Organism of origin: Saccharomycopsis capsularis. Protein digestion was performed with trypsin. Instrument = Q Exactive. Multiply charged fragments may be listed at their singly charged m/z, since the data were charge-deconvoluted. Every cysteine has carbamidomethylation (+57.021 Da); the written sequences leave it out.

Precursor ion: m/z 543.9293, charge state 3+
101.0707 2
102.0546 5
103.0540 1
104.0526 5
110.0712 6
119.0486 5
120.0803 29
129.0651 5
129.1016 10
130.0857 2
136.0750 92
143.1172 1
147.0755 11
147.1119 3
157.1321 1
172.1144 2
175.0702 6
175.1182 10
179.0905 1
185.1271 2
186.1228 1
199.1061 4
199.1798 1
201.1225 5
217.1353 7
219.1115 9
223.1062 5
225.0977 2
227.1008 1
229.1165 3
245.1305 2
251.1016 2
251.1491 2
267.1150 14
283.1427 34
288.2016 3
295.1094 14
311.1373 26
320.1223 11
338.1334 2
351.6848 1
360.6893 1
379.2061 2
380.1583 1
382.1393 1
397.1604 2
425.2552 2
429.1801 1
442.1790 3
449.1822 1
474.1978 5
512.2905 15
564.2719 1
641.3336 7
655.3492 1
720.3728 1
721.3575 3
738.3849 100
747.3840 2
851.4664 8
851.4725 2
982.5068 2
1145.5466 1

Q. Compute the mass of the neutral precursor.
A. The m/z less the proton mass (1.00728), all multiplied by 3, is 1628.766 Da.

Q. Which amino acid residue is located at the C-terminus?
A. R, arginine.

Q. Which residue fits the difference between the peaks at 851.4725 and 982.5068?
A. A difference of 131.0343 is observed; it matches methionine (M), residue mass 131.0405.

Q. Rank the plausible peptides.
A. SSYFYMIPESHIR
Confidence: almost certain, 99%

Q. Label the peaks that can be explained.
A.
immonium E	102.0546
immonium M	104.0526
immonium H	110.0712
immonium F	120.0803
immonium Y	136.0750
a2	147.0755
b2	175.0702
y1	175.1182
internal PE-CO	199.1061
internal MI-CO	217.1353
internal SY-CO	223.1062
internal SH	225.0977
internal PE	227.1008
internal MI	245.1305
internal SY	251.1016
internal HI	251.1491
internal YM-CO	267.1150
internal YF-CO	283.1427
y2	288.2016
internal YM	295.1094
internal YF	311.1373
b3-H2O	320.1223
b3	338.1334
y6-H2O^2	360.6893
y3	425.2552
internal FYM	442.1790
internal YFY	474.1978
y4	512.2905
internal PESHI	564.2719
y5	641.3336
y6-H2O	720.3728
y6-NH3	721.3575
y6	738.3849
y7	851.4725
y8	982.5068

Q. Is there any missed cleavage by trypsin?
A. Zero.